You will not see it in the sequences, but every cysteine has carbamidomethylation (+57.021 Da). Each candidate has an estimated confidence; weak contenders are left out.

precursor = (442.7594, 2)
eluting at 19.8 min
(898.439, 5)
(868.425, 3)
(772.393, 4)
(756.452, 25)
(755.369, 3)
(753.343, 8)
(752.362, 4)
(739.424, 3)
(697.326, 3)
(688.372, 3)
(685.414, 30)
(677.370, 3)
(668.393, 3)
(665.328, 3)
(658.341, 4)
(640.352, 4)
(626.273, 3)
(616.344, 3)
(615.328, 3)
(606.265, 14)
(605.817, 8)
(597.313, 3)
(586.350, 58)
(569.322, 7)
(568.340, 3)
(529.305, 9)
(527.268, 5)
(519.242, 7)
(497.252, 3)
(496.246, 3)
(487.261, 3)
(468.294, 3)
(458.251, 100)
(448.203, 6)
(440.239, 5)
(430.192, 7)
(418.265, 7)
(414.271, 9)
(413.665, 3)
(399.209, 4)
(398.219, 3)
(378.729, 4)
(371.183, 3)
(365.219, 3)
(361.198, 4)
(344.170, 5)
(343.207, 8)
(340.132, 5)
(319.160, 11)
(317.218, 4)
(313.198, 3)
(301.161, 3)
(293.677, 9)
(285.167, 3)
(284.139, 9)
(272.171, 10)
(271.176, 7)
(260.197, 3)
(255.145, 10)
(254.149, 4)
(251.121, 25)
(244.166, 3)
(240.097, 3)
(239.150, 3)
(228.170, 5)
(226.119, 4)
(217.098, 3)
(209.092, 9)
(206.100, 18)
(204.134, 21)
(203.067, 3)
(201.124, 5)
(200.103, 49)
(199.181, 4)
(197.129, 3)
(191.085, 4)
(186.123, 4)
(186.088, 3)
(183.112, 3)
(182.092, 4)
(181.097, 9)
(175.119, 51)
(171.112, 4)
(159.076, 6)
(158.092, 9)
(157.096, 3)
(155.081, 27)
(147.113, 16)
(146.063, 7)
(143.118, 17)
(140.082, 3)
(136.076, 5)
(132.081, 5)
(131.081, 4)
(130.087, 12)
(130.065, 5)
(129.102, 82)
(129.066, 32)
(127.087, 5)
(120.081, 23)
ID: GAAVKPWR, confident, 99%
PTMs: none | Monoisotopic mass: 883.5028 Da | Precursor error: +1.6 ppm | Explained intensity: 45% | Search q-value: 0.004 | Cleavage: one end was not made by the enzyme | Residues whose order the peaks leave open: G1-A2
What each peak is: 129.07 b2, 143.12 internal-AV-CO, 158.09 y1-NH3, 171.11 internal-AV, 175.12 y1, 182.09 b3-H2O, 200.10 b3, 228.17 internal-VK, 254.15 b6-NH3++, 284.14 internal-PW, 293.68 y4++, 343.21 y5++, 344.17 y2-NH3, 361.20 y2, 378.73 y6++, 440.24 y3-H2O, 458.25 y3, 569.32 y4-NH3, 586.35 y4, 668.39 y5-NH3, 685.41 y5, 739.42 y6-NH3, 756.45 y6

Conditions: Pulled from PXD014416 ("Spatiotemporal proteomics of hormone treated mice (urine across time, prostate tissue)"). Species sampled: Mus musculus. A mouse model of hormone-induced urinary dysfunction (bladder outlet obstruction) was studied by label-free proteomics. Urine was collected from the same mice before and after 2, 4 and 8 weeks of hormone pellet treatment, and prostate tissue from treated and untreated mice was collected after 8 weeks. Digested with trypsin. Acquisition: HCD on Q Exactive.